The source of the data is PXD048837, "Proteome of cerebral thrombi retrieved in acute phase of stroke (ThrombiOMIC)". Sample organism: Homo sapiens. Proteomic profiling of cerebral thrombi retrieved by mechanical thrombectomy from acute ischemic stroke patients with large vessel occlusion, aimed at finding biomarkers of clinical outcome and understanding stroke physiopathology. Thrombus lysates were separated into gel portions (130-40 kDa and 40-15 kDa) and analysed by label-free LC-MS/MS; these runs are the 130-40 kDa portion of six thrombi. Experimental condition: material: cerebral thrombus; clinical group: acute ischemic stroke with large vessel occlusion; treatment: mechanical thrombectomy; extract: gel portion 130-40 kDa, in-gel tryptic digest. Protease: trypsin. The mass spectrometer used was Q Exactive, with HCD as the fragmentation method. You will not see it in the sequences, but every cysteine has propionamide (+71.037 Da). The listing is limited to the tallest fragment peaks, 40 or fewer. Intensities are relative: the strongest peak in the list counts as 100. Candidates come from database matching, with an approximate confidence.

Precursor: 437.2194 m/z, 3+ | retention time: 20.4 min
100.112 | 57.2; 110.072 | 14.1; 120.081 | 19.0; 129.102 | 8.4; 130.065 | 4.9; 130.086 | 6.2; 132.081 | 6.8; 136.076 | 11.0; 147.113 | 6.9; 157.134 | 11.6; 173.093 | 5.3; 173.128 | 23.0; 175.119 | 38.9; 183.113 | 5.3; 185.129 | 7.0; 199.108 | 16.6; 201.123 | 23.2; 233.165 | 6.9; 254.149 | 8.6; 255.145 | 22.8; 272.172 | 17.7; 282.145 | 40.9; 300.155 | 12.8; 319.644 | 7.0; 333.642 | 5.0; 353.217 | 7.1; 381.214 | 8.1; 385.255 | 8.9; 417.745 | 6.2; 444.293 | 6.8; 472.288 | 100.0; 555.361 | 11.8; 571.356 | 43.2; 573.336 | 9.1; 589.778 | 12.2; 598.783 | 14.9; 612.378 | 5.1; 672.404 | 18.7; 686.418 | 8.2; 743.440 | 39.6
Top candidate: LSLNAELQLDR + a calcium ion in place of two protons (+37.947 Da) (site open) (confidence 40%); else something else (confidence 60%)
Neutral mass: 1308.636 Da
Peaks accounted for:
y1	175.119
b2	201.123
a2	173.128
y10^2	598.783
y10-H2O^2	589.778
b2-H2O	183.113